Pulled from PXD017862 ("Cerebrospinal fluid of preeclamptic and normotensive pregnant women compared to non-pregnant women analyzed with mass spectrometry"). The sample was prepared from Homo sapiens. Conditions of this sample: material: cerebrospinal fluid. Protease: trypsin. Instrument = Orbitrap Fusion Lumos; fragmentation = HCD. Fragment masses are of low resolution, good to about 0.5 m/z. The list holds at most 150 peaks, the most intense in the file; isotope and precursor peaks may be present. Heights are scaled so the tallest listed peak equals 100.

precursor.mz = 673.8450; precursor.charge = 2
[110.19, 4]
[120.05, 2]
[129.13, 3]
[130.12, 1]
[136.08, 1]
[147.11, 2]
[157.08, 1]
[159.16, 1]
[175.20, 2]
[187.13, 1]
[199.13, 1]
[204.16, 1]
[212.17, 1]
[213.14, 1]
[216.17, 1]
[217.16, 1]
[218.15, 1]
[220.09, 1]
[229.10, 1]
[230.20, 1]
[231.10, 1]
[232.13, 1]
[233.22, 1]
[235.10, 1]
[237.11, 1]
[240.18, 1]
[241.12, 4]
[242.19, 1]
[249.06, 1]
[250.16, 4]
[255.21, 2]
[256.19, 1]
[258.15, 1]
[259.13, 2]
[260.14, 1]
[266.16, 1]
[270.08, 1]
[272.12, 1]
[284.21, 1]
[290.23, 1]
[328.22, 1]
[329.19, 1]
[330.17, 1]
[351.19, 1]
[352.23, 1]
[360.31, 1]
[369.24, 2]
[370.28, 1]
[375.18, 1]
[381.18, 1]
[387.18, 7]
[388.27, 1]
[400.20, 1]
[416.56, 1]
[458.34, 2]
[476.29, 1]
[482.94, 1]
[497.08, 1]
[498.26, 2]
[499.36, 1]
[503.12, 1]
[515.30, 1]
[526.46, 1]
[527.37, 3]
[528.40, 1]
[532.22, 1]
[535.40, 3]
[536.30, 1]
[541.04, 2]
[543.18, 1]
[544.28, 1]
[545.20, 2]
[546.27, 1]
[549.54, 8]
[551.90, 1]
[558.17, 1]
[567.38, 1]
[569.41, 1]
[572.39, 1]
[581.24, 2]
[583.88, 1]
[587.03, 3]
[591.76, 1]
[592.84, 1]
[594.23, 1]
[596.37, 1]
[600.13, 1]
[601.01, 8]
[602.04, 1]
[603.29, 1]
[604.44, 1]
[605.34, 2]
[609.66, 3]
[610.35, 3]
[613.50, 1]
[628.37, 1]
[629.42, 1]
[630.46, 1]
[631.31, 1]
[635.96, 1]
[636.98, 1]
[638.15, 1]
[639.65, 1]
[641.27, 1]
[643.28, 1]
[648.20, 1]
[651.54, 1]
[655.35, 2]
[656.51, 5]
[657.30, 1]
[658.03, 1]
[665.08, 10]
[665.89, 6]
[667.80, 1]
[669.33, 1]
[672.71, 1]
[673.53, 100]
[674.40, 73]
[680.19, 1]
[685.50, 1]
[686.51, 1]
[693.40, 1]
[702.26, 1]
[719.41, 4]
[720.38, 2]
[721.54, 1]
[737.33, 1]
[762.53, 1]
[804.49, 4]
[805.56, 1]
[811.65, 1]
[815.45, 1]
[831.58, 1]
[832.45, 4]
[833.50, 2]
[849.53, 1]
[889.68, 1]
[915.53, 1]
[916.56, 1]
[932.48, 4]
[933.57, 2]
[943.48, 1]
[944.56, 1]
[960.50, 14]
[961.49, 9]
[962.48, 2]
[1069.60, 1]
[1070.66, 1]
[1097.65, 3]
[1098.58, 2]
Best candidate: RLGMFNIQHCK
Confidence: firm, 99%
Molecular formula: C58H95N19O14S2; Calculated monoisotopic mass: 1345.6747 Da; Precursor error: +0.5 ppm; Matched intensity: 25%; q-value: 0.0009; Source protein: Alpha-1-antitrypsin (SERPINA1, P01009); Protein's organism: Homo sapiens; Observed mass: 1345.675 Da; Order not shown by the fragments: R1-M4
Ion assignments:
- immonium H, 110.19
- immonium F, 120.05
- y1, 147.11
- y2-H2O, 232.13
- y2, 250.16
- b6^2, 360.31
- y3-H2O, 369.24
- y3, 387.18
- y3 13C, 388.27
- b4, 458.34
- y4-NH3, 498.26
- y4, 515.30
- b9^2, 549.54
- b10^2, 601.01
- b5, 605.34
- y5, 628.37
- prec-H2O^2, 665.08
- b6, 719.41
- b6 13C, 720.38
- a7, 804.49
- b7-NH3, 815.45
- b7, 832.45
- b7 13C, 833.50
- b8-NH3, 943.48
- b8-NH3 13C, 944.56
- b8, 960.50
- b8 13C, 961.49
- a9, 1069.60
- b9, 1097.65
- b9 13C, 1098.58